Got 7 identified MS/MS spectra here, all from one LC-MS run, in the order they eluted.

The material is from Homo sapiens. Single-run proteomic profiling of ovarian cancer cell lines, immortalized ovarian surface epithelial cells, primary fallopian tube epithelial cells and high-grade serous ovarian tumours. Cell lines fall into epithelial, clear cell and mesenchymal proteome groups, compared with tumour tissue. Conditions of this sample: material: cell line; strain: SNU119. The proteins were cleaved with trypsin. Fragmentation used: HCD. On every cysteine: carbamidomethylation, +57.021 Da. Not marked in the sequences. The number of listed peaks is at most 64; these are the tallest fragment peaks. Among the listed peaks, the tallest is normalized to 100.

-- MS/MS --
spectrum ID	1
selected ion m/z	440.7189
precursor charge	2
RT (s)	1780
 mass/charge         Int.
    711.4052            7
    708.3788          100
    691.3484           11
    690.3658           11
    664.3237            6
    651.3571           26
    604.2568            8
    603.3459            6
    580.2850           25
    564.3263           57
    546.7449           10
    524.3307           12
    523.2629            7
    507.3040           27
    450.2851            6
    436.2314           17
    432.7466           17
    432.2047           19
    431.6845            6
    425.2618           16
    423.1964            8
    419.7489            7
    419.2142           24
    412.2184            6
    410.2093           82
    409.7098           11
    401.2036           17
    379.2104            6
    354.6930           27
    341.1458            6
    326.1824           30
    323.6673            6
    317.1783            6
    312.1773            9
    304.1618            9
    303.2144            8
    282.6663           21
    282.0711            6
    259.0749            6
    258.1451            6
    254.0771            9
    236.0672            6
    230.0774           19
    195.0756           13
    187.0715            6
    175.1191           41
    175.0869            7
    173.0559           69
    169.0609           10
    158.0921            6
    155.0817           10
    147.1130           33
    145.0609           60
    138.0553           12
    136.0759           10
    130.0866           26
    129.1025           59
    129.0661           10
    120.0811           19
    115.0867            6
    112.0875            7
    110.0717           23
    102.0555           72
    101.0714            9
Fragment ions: [(147.1130, "y1"), (303.2144, "y2"), (450.2851, "y3"), (507.3040, "y4"), (564.3263, "y5"), (282.6663, "y5²⁺"), (651.3571, "y6"), (326.1824, "y6²⁺"), (708.3788, "y7"), (354.6930, "y7²⁺"), (173.0559, "b1"), (230.0774, "b2"), (129.1025, "y1-H2O"), (130.0866, "y1-NH3"), (317.1783, "y6-H2O²⁺"), (690.3658, "y7-H2O"), (691.3484, "y7-NH3"), (145.0609, "a1"), (432.2047, "p-NH3²⁺"), (102.0555, "imm. E"), (112.0875, "imm. R-NH3"), (120.0811, "imm. F")]
Top hit: [+43.0058]-EGSGGFRK
Match confidence: near certain, 99%
Also possible: none

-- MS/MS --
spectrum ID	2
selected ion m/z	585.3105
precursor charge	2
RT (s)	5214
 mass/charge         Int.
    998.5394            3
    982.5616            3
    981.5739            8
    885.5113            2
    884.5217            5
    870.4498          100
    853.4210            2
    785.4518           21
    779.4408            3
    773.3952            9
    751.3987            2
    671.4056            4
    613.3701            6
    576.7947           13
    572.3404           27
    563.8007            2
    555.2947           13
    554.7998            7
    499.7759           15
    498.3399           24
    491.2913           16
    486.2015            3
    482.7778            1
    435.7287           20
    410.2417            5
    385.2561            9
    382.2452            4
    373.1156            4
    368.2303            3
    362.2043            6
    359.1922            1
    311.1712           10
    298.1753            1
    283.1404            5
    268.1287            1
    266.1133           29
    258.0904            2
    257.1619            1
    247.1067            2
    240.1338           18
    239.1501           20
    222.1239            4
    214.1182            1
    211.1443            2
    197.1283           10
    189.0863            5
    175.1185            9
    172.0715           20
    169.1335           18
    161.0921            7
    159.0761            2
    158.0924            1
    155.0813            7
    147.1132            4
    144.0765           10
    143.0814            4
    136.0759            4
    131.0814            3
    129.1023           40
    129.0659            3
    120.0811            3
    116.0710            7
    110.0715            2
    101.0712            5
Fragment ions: [(175.1185, "y1"), (385.2561, "y3"), (498.3399, "y4"), (613.3701, "y5"), (773.3952, "y6"), (870.4498, "y7"), (435.7287, "y7²⁺"), (998.5394, "y8"), (499.7759, "y8²⁺"), (172.0715, "b1"), (158.0924, "y1-NH3"), (368.2303, "y3-NH3"), (853.4210, "y7-NH3"), (283.1404, "b2-NH3"), (144.0765, "a1"), (576.7947, "p-NH3²⁺"), (211.1443, "int LP"), (258.0904, "int PC"), (373.1156, "int PCD"), (486.2015, "int PCDL"), (101.0712, "imm. Q")]
Top hit: [+43.0058]-QKPCDLPLR
Match confidence: near certain, 99%
Also possible: none

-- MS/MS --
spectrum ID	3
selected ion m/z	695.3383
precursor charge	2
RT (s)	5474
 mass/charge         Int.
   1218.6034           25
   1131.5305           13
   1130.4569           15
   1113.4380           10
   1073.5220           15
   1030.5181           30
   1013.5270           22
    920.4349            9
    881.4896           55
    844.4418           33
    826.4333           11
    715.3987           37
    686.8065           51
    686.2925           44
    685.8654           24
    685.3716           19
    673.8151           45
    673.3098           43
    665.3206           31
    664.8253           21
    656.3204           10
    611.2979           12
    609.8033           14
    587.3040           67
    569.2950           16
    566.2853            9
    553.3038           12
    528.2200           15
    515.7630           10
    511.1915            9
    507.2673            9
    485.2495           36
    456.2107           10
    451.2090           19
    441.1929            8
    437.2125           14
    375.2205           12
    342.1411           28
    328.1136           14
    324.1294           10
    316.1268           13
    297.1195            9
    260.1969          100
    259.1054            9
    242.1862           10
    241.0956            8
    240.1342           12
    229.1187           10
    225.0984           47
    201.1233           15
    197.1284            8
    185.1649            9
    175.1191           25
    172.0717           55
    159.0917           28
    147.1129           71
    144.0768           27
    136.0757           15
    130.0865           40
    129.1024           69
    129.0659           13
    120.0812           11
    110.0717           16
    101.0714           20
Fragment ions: [(147.1129, "y1"), (260.1969, "y2"), (375.2205, "y3"), (587.3040, "y5"), (715.3987, "y6"), (844.4418, "y7"), (1030.5181, "y8"), (515.7630, "y8²⁺"), (566.2853, "y9²⁺"), (1218.6034, "y10"), (609.8033, "y10²⁺"), (172.0717, "b1"), (259.1054, "b2"), (129.1024, "y1-H2O"), (130.0865, "y1-NH3"), (242.1862, "y2-H2O"), (569.2950, "y5-H2O"), (826.4333, "y7-H2O"), (241.0956, "b2-H2O"), (342.1411, "b3-H2O"), (528.2200, "b4-H2O"), (144.0768, "a1"), (201.1233, "int DL-CO"), (229.1187, "int DL"), (316.1268, "int WE"), (328.1136, "int PDD"), (456.2107, "int KPDD"), (101.0714, "imm. Q"), (159.0917, "imm. W")]
Top hit: [+43.0058]-QSTWEKPDDLK
Match confidence: near certain, 99%
Also possible: none

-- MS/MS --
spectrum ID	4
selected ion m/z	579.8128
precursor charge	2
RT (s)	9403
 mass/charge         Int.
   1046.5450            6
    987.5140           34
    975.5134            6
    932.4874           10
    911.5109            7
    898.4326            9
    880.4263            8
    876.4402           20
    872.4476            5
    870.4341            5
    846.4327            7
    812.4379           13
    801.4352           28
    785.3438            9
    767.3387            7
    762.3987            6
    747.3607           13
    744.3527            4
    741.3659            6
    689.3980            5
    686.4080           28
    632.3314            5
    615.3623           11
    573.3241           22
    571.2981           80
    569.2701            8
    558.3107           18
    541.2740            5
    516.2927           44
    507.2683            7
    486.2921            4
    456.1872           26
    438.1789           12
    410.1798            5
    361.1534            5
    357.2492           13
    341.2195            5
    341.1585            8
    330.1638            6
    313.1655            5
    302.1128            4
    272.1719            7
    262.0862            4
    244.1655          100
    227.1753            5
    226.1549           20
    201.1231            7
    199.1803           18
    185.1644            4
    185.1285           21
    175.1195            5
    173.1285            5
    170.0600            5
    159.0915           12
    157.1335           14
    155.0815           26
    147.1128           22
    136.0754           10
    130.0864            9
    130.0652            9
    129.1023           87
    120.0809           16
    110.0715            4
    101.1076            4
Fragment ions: [(147.1128, "y1"), (244.1655, "y2"), (357.2492, "y3"), (486.2921, "y4"), (573.3241, "y5"), (686.4080, "y6"), (801.4352, "y7"), (987.5140, "y8"), (129.1023, "y1-H2O"), (130.0864, "y1-NH3"), (226.1549, "y2-H2O"), (341.1585, "b2-NH3"), (456.1872, "b3-NH3"), (569.2701, "b4-NH3"), (785.3438, "b6-NH3"), (898.4326, "b7-NH3"), (571.2981, "p-NH3²⁺"), (173.1285, "int LS-CO"), (201.1231, "int LS"), (302.1128, "int WD"), (330.1638, "int LSE"), (101.1076, "imm. K"), (159.0915, "imm. W")]
Top hit: [+43.0058]-KWDLSELPK
Match confidence: near certain, 99%
Also possible: none

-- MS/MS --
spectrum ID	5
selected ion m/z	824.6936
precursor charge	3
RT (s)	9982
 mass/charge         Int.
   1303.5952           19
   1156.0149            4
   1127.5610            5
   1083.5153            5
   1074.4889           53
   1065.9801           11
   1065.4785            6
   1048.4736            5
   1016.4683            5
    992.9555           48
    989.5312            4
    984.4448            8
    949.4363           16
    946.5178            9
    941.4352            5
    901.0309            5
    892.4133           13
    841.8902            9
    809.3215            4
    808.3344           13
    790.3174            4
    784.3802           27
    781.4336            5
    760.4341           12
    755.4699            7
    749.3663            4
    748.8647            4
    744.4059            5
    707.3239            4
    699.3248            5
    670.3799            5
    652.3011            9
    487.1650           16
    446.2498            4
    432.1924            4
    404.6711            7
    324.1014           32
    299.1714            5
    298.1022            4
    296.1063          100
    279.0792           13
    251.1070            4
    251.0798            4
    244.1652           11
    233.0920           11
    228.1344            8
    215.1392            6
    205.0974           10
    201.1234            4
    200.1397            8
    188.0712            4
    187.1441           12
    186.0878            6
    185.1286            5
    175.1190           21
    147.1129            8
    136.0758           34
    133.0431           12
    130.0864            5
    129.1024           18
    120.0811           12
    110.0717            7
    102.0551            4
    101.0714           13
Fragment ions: [(175.1190, "y1"), (446.2498, "y3"), (808.3344, "y6"), (404.6711, "y6²⁺"), (699.3248, "y11²⁺"), (748.8647, "y12²⁺"), (784.3802, "y13²⁺"), (841.8902, "y14²⁺"), (892.4133, "y15²⁺"), (949.4363, "y16²⁺"), (992.9555, "y17²⁺"), (1074.4889, "y18²⁺"), (1156.0149, "y19²⁺"), (324.1014, "b2"), (487.1650, "b3"), (790.3174, "y6-H2O"), (984.4448, "y17-NH3²⁺"), (1065.4785, "y18-H2O²⁺"), (1065.9801, "y18-NH3²⁺"), (133.0431, "a1"), (296.1063, "a2"), (136.0758, "imm. Y"), (749.3663, "y12²⁺ isotope")]
Top hit: CYYSNTDAVIYVVDSCDRDR as its M+1 isotope
Match confidence: very likely, 90%
Also possible: none

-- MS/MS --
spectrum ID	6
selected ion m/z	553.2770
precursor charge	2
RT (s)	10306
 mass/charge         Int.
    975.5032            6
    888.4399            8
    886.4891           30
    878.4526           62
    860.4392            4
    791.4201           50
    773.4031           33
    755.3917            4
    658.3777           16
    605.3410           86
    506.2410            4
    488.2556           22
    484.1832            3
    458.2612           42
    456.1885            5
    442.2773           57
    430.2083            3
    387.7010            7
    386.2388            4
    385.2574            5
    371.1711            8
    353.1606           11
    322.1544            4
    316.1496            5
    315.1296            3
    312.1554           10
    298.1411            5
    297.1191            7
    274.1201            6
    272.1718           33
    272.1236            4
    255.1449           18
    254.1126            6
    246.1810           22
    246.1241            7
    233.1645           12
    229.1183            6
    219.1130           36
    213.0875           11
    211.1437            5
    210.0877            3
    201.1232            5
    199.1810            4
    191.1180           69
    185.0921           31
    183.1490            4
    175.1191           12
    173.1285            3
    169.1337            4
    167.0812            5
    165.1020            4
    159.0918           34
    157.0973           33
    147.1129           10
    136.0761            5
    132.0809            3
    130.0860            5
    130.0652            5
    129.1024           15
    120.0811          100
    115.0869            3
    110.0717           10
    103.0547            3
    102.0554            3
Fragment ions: [(175.1191, "y1"), (272.1718, "y2"), (385.2574, "y3"), (442.2773, "y4"), (605.3410, "y5"), (791.4201, "y6"), (878.4526, "y7"), (975.5032, "y8"), (488.2556, "y8²⁺"), (315.1296, "b3"), (255.1449, "y2-NH3"), (387.7010, "y6-NH3²⁺"), (860.4392, "y7-H2O"), (210.0877, "b2-H2O"), (297.1191, "b3-H2O"), (353.1606, "int PSW-H2O"), (371.1711, "int PSW"), (136.0761, "imm. Y"), (159.0918, "imm. W")]
Top hit: [+43.0058]-SPSWYGIPR
Match confidence: near certain, 99%
Also possible: none

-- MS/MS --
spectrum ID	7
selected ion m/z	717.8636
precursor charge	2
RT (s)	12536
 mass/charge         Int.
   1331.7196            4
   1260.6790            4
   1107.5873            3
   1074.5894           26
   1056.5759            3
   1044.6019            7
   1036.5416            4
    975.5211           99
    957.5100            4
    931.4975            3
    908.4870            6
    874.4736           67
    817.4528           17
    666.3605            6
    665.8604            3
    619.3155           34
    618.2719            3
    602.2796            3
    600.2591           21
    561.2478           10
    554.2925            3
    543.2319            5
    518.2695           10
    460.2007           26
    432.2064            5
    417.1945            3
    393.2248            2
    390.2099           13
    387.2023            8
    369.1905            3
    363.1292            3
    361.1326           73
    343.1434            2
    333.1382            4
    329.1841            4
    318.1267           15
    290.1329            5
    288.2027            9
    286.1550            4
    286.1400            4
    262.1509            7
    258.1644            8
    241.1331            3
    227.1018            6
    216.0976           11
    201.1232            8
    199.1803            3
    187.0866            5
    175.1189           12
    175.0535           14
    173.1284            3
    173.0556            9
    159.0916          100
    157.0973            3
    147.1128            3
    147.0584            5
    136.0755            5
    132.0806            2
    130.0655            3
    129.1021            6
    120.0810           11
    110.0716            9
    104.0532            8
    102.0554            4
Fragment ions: [(175.1189, "y1"), (262.1509, "y2"), (390.2099, "y4"), (518.2695, "y5"), (619.3155, "y6"), (817.4528, "y8"), (874.4736, "y9"), (975.5211, "y10"), (1074.5894, "y11"), (1260.6790, "y12"), (175.0535, "b1"), (361.1326, "b2"), (460.2007, "b3"), (561.2478, "b4"), (618.2719, "b5"), (957.5100, "y10-H2O"), (1056.5759, "y11-H2O"), (600.2591, "b5-H2O"), (147.0584, "a1"), (333.1382, "a2"), (432.2064, "a3"), (129.1021, "int GV-CO"), (157.0973, "int GV"), (173.1284, "int VT-CO"), (201.1232, "int VT"), (216.0976, "int GAS"), (286.1550, "int WV"), (329.1841, "int VTQ"), (369.1905, "int WVT-H2O"), (387.2023, "int WVT"), (104.0532, "imm. M"), (159.0916, "imm. W")]
Top hit: [+43.0058]-MWVTGVVTQGASR
Match confidence: near certain, 99%
Also possible: none